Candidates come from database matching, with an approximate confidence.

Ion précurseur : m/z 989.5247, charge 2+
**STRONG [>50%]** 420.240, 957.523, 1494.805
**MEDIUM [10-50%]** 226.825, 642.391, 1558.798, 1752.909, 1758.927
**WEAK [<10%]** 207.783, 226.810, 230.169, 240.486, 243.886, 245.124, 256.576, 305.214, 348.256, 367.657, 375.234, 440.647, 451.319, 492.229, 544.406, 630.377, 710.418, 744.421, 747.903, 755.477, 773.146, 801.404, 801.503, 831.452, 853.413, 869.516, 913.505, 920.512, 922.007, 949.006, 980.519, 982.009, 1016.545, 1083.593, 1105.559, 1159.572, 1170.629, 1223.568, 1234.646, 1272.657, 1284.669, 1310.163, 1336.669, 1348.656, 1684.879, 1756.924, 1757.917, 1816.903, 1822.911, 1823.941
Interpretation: [+304.2071]-DPLNSMM[+15.9949]NIPAVLSR
Estimated confidence: 80%
Alternative assignments: [+304.2071]-DPLNSM[+15.9949]MNIPAVLSR [20%]
Neutral mass: 1977.035 Da
Peak annotations, taking the likeliest candidate:
m/z 375.23: y3
m/z 642.39: y6
m/z 755.48: y7
m/z 869.52: y8
m/z 1016.55: y9
m/z 1348.66: y12
m/z 1558.80: y14
m/z 420.24: b1
m/z 630.38: b3
m/z 744.42: b4
m/z 831.45: b5
m/z 1223.57: b8
m/z 1336.67: b9
m/z 245.12: y2-NH3
m/z 1083.59: y10-CH4SO
m/z 1170.63: y11-CH4SO
m/z 1284.67: y12-CH4SO
m/z 1494.81: y14-CH4SO
m/z 1159.57: b8-CH4SO
m/z 1272.66: b9-CH4SO
m/z 957.52: precursor-CH4SO²⁺
m/z 980.52: precursor-H2O²⁺
m/z 305.21: whole tag

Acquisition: For digestion, trypsin was used. Data acquired on Orbitrap Fusion Lumos.